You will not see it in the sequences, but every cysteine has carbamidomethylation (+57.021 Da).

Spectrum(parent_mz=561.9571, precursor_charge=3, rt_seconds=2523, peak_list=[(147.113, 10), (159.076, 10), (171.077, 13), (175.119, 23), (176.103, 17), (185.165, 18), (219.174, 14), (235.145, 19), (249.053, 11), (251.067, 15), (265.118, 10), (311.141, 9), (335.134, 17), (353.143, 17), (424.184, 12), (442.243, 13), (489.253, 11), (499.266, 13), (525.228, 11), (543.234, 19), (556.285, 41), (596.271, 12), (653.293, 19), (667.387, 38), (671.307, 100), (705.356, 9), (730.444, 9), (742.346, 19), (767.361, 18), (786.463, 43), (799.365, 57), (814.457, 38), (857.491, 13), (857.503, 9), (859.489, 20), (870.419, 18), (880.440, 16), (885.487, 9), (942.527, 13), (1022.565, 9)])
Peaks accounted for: 671.31 (y_7), 799.37 (y_9), 786.46 (a_8), 556.29 (y_6), 667.39 (b_7), 814.46 (b_8), 175.12 (y_1), 742.35 (y_8), 653.29 (y_7-H2O), 870.42 (y_10), 942.53 (b_10), 171.08 (int(P(ox)G)), 442.24 (y_4), 499.27 (y_5), 857.50 (a_9), 885.49 (b_9)
Plausible peptides:
- GLRGIP(ox)GFAGADGGP(ox)GPR (prob. 0.65)

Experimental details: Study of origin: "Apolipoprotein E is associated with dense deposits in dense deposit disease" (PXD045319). Sampled organism(s): Homo sapiens. Conditions of this sample: material: laser-microdissected glomeruli (FFPE kidney biopsy); clinical group: C3 glomerulonephritis. The protease used was trypsin.